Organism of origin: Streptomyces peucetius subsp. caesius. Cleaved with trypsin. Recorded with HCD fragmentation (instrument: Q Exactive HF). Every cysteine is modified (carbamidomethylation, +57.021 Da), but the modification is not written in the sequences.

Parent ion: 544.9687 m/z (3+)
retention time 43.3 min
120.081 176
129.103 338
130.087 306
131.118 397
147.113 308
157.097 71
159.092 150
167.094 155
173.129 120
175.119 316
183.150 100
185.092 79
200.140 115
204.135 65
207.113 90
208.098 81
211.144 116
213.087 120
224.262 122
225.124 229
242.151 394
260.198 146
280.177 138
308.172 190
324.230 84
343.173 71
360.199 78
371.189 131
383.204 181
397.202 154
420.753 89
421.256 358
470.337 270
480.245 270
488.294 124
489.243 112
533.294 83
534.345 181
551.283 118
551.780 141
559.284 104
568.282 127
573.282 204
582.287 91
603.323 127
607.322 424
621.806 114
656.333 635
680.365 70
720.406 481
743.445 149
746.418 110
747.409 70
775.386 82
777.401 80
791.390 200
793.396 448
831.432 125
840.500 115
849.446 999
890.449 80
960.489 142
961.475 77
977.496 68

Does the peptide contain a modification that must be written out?
No reportable modification.

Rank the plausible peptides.
ADRVVDHPSWPLLK [near certain]

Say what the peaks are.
[(147.113, "y1"), (260.198, "y2"), (470.337, "y4"), (743.445, "y6"), (840.500, "y7"), (420.753, "y7 2+"), (343.173, "b3"), (656.333, "b6"), (793.396, "b7"), (397.202, "b7 2+"), (890.449, "b8"), (489.243, "b9 2+"), (582.287, "b10 2+"), (129.103, "y1-H2O"), (130.087, "y1-NH3"), (775.386, "b7-H2O"), (480.245, "b9-H2O 2+"), (573.282, "b10-H2O 2+"), (621.806, "b11-H2O 2+"), (324.230, "internal PLL"), (159.092, "imm W")]
Likely interfering peptide: LQELGEFVR, charge 2, m/z 545.80; its peaks: y1 175.119, b2 242.151, y3 421.256, y5 607.322, y6 720.406, y7 849.446